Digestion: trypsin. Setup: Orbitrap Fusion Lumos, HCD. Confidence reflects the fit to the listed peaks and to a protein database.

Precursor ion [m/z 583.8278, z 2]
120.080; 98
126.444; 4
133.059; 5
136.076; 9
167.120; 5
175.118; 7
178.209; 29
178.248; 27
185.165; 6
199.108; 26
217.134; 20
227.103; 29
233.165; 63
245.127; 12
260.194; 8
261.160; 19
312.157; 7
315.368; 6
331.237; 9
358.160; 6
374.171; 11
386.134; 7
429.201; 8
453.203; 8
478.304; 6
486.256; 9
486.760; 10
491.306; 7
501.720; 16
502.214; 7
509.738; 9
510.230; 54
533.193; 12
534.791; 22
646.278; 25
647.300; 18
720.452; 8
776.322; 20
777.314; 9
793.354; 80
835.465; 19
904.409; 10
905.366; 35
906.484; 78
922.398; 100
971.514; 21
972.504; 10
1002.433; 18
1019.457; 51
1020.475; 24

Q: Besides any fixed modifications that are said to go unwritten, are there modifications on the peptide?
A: None.

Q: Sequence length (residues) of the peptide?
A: Length: 10 residues.

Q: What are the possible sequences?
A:
  FLADELFALK: highly likely, 95%

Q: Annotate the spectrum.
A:
- y2+, 260.19
- y3+, 331.24
- y4+, 478.30
- y7+, 835.47
- y8+, 906.48
- b2+, 261.16
- a2+, 233.17
- int DEL, 358.16
- int LADE, 429.20
- imm(F), 120.08

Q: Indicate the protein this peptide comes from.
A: Uncharacterized protein (I4F81_005246, A0ACC3BYJ8, Pyropia yezoensis), residues 269 to 278.